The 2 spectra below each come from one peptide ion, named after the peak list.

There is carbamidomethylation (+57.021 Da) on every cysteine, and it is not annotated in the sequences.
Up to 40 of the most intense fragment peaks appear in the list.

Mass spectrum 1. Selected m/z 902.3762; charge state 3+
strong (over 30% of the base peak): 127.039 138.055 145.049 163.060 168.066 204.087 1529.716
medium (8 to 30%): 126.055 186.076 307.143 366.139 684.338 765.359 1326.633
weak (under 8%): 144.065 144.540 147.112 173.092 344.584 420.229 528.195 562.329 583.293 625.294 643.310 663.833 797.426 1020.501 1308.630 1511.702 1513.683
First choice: EASQN[+1378.4757]ITYICK
Estimated confidence: 90%
Runners-up: nothing close
Modifications: an N-glycan of composition HexNAc2Hex6 on N5
Explained intensity: 69%
Fragment assignments: [(204.087, "HexNAc oxonium"), (138.055, "HexNAc fragment oxonium"), (1529.716, "Y1"), (168.066, "HexNAc-2H2O oxonium"), (186.076, "HexNAc-H2O oxonium"), (366.139, "HexHexNAc oxonium"), (1326.633, "Y0"), (684.338, "y5"), (307.143, "y2"), (765.359, "Y1++"), (583.293, "y4"), (420.229, "y3"), (528.195, "Hex2HexNAc oxonium"), (144.065, "HexNAc fragment oxonium"), (147.112, "y1"), (643.310, "b6"), (1020.501, "b9"), (797.426, "y6"), (625.294, "b6-H2O"), (173.092, "a2")]

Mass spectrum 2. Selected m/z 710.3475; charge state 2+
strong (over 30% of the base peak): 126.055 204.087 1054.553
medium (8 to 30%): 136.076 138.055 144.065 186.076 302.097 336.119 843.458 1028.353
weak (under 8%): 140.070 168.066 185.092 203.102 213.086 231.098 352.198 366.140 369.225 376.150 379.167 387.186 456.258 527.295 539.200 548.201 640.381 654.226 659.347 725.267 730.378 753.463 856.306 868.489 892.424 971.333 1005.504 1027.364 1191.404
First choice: ADDILAS[+365.1322]PPR
Estimated confidence: 90%
Runners-up: nothing close
Modifications: O-linked sugar of composition HexNAc1Hex1 on S7
Explained intensity: 61%
Fragment assignments: [(1054.553, "Y0"), (204.087, "HexNAc oxonium"), (186.076, "HexNAc-H2O oxonium"), (144.065, "HexNAc fragment oxonium"), (138.055, "HexNAc fragment oxonium"), (302.097, "b3"), (369.225, "y3"), (868.489, "y8"), (640.381, "y6"), (527.295, "y5"), (366.140, "HexHexNAc oxonium"), (168.066, "HexNAc-2H2O oxonium"), (456.258, "y4"), (352.198, "y3-NH3"), (753.463, "y7"), (185.092, "internal-SP")]

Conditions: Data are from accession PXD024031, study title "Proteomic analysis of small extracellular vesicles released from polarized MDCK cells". In terms of species, the sample is from Canis lupus familiaris. Conditions of this sample: strain: MDCK; material: small extracellular vesicles (100,000 g pellet) from conditioned medium; medium: culture medium without fetal bovine serum. Enzymatic digestion was performed using trypsin. Measured on Q Exactive.